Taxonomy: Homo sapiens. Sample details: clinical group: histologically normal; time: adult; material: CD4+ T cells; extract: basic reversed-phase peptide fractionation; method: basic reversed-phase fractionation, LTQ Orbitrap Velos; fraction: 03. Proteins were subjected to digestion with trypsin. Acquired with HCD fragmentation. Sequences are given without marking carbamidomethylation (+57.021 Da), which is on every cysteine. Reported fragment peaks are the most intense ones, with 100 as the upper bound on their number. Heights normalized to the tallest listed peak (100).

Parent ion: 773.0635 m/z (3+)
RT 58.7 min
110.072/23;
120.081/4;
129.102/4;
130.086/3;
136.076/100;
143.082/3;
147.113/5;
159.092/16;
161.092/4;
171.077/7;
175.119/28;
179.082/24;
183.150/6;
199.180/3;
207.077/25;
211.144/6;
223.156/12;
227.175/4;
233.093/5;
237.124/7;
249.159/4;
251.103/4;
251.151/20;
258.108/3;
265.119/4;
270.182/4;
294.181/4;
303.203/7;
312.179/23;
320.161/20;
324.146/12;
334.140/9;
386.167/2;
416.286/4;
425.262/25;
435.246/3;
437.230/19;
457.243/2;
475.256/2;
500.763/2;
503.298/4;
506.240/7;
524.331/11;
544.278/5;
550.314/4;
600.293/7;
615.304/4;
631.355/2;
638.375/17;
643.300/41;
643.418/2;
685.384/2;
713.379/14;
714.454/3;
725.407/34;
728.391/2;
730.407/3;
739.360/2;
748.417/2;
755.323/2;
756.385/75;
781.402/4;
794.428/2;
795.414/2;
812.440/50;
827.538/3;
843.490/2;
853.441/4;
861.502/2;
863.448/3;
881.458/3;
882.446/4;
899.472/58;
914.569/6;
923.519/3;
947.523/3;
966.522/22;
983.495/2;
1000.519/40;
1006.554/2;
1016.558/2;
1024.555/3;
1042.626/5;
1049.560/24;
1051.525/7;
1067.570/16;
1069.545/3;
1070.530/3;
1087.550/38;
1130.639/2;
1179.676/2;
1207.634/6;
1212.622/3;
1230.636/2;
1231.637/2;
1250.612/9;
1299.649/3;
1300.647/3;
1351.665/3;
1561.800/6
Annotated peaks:
- y1 +R, 175.119
- y2 +H, 312.179
- y3 +I, 425.262
- y4 +V, 524.331
- y5 +N, 638.375
- y6 +S, 725.407
- y7 +S, 812.440
- y8 +S, 899.472
- y9 +T, 1000.519
- y9 2+, 500.763
- y10 +S, 1087.550
- y10 2+, 544.278
- y11 +Y, 1250.612
- y12 +T, 1351.665
- y14 +PL, 1561.800
- y14 2+, 781.402
- b1 +[Carbamyl]-Y, 207.077
- b2 +L, 320.161
- b3 +W, 506.240
- b4 +H, 643.300
- b5 +I, 756.385
- b6 +P, 853.441
- b7 +L, 966.522
- b8 +T, 1067.570
- b9 +Y, 1230.636
- y7-H2O, 794.428
- y7-NH3, 795.414
- y8-H2O, 881.458
- y8-NH3, 882.446
- y9-NH3, 983.495
- y10-H2O, 1069.545
- y10-NH3, 1070.530
- b8-H2O, 1049.560
- b9-H2O, 1212.622
- b10-H2O, 1299.649
- a1, 179.082
- a4, 615.304
- a5, 728.391
- IP-CO internal, 183.150
- IP internal, 211.144
- HI-CO internal, 223.156
- YS-H2O internal, 233.093
- TY-CO internal, 237.124
- YS internal, 251.103
- HI internal, 251.151
- TY internal, 265.119
- WH internal, 324.146
- LWH internal, 437.230
- PLTY internal, 475.256
- LWHI internal, 550.314
- imm(H), 110.072
- imm(Y), 136.076
- imm(W), 159.092
- b9 M+1, 1231.637
- b10-H2O M+1, 1300.647
Putative peptide: [Carbamyl]-YLWHIPLTYSTSSSNVIHR (near certain)
Modifications: carbamylation on the N-terminus | Calculated mass: 2316.1651 Da | Cleavages seen: 18 of 18 | Source protein: Endoplasmic reticulum aminopeptidase 2 (ERAP2, Q6P179) | Protein's organism: Homo sapiens | Residues the ladder does not order: none